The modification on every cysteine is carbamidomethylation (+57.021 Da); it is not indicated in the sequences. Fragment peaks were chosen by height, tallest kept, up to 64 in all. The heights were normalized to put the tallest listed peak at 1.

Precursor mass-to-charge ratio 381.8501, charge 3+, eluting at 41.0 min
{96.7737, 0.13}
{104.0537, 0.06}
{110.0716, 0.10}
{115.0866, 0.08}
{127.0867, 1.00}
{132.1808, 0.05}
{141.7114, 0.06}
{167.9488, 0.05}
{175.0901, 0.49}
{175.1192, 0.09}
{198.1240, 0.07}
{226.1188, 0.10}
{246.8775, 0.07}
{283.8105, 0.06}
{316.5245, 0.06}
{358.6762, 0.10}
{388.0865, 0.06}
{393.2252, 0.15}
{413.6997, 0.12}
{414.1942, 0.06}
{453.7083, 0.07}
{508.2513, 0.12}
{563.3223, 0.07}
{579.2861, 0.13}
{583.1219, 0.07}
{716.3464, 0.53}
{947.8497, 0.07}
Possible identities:
#1 AMPQHADAFR (confidence 99%)
Theoretical neutral mass: 1142.5291 Da
Precursor error: -0.6 ppm
Share of listed intensity explained: 53%
Bonds covered: 5 of 9
Protein: Manganese-binding lipoprotein MntA (mntA, O34385)
Taxon: Bacillus subtilis
Order taken from the database: A1-Q4, A8-F9
What each peak is:
  175.1192 y1
  393.2252 y3
  508.2513 y4
  579.2861 y5
  716.3464 y6
  358.6762 y6(2+)
  413.6997 y7-H2O(2+)
  414.1942 y7-NH3(2+)
  175.0901 a2
  198.1240 internal PQ-CO
  226.1188 internal PQ
  104.0537 M immonium
  110.0716 H immonium

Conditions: The study's record names Escherichia coli and Bacillus subtilis subsp. subtilis 6051-HGW. Benchmark for protein-based stable isotope probing: Escherichia coli and Bacillus subtilis pure cultures were grown to saturation labeling with glucose in which 0 to 10% was replaced by single-carbon labeled 13C2 glucose (eight levels, triplicate cultures). Proteomes were measured to test algorithms estimating 13C content of peptides. Sample conditions: strain: ATCC 6051; material: cells; medium: Bacillus minimal medium with glucose; treatment: glucose-2-13C labeling; dose: 0% 13C2 glucose (natural abundance). The enzyme used for digestion was trypsin. The spectra come from Q Exactive Plus, and fragmentation was by HCD.